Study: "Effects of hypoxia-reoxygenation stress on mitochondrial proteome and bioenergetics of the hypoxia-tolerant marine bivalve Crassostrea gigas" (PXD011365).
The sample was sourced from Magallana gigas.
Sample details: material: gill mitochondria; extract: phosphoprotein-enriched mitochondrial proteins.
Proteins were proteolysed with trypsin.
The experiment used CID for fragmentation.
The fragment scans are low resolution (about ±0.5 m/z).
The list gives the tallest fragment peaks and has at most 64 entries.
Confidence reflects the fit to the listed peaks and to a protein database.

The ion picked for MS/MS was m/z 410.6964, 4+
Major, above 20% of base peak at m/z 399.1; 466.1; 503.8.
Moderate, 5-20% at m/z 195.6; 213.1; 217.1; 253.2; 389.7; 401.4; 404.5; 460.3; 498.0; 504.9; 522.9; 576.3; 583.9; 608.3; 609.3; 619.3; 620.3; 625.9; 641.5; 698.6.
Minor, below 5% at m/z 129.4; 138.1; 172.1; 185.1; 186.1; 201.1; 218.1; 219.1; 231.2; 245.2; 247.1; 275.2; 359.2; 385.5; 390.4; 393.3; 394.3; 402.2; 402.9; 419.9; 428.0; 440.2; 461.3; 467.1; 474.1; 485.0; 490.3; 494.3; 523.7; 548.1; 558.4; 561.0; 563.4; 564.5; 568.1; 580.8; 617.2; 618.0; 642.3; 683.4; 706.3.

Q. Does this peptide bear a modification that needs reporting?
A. No.

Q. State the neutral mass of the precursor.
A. Evaluating 4 × (m/z − 1.00728) gives 1638.756 Da.

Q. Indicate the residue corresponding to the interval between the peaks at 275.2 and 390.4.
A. Observed 115.2, residue mass 115.0, matched to aspartate (D).

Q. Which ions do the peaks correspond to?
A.
| m/z | ion |
|---|---|
| 275.2 | y2 +KK |
| 390.4 | y3 +D |
| 195.6 | y3++ |
| 253.2 | y4++ +D |
| 583.9 | y10++ |
| 389.7 | y10+++ |
| 641.5 | y11++ +D |
| 466.1 | y12+++ +N |
| 503.8 | y13+++ +I |
| 245.2 | b2 +MI |
| 359.2 | b3 +N |
| 217.1 | a2 |

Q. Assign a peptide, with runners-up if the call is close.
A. MINDAEKFADDDKK (confidence 0.99)

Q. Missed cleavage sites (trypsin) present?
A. The sequence shows 2: after K7 and K13.

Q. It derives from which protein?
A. Endoplasmic reticulum chaperone BIP (GRP78, Q75W49), residues 546 to 559 (other genes whose proteins hold it: 2).